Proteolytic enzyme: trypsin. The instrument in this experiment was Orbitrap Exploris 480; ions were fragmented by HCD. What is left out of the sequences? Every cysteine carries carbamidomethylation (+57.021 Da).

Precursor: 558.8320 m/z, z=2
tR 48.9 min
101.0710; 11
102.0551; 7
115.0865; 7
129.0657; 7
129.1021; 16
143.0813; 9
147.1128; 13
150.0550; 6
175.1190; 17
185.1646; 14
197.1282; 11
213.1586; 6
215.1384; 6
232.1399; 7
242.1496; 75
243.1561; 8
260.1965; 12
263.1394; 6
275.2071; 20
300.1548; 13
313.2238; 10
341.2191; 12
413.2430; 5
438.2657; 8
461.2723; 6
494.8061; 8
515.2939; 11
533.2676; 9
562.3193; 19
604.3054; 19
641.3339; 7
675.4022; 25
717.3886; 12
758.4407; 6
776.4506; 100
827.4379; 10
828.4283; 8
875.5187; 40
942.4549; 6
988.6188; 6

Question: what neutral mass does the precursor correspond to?
That works out to 1115.649 Da: (m/z − 1.00728) × 2.

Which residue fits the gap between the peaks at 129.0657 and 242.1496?
The two peaks differ by 113.0839; this matches leucine or isoleucine (L/I), residue mass 113.0841.

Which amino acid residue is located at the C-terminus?
K = lysine.

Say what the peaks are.
101.0710 is a2 | 129.0657 is b2 | 129.1021 is y1-H2O | 147.1128 is y1 | 185.1646 is int(LV-CO) | 197.1282 is int(TL-H2O) | 213.1586 is int(LV) | 215.1384 is int(TL) | 242.1496 is b3 | 275.2071 is y2 | 313.2238 is a4 | 341.2191 is b4 | 438.2657 is y8++ | 461.2723 is y4 | 494.8061 is y9++ | 562.3193 is y5 | 675.4022 is y6 | 758.4407 is y7-H2O | 776.4506 is y7 | 875.5187 is y8

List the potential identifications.
GALVTLTADKK
How sure: 99%
Not ruled out: none
Likely also present: AAEQLASVDGR, 2+, precursor 558.78. Ions: 143.0813 is b2 | 175.1190 is y1 | 232.1399 is y2 | 533.2676 is y5 | 604.3054 is y6 | 717.3886 is y7 | 942.4549 is b10